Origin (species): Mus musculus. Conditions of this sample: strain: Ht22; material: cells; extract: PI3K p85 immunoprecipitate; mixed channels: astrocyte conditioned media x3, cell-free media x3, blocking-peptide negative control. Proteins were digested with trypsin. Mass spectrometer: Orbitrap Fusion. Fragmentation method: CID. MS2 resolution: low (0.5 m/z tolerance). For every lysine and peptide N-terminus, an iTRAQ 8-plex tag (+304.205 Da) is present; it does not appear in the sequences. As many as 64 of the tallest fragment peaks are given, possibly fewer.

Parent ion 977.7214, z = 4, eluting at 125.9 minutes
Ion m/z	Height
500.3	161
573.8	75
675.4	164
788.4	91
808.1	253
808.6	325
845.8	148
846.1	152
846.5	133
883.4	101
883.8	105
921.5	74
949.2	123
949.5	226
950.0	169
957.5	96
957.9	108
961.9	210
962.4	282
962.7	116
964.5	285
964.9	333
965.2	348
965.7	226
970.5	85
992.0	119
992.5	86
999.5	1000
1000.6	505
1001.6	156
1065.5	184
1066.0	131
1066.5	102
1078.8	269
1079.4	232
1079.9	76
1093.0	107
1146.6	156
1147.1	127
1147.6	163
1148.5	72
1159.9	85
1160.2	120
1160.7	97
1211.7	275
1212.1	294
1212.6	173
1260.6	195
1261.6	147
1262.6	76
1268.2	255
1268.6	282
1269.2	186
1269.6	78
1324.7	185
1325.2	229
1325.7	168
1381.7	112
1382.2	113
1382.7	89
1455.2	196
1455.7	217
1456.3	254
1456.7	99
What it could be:
  ADNNFNKEQQNAFYEILNM(+15.99)PNLNEEQR: 90%
Mods: oxidation on M19 | Theoretical neutral mass: 3906.9056 Da | Mass error: -12.6 ppm | Backbone bonds with an ion: 10 of 26 | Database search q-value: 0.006 | Protein match: Immunoglobulin G-binding protein A (spa, P38507) | Taxon: Staphylococcus aureus | Observed mass: 3906.856 Da
Marked peaks:
m/z 675.4: y5
m/z 788.4: y6
m/z 999.5: y8
m/z 500.3: y8++
m/z 1146.6: y9
m/z 573.8: y9++
m/z 1260.6: y10
m/z 808.6: y13++
m/z 992.0: b12++
m/z 1065.5: b13++
m/z 1147.1: b14++
m/z 1211.7: b15++
m/z 1268.2: b16++
m/z 1325.2: b17++
m/z 1381.7: b18++
m/z 1455.2: b19++
m/z 962.4: b6-H2O
m/z 1000.6: y8 isotope
m/z 1261.6: y10 isotope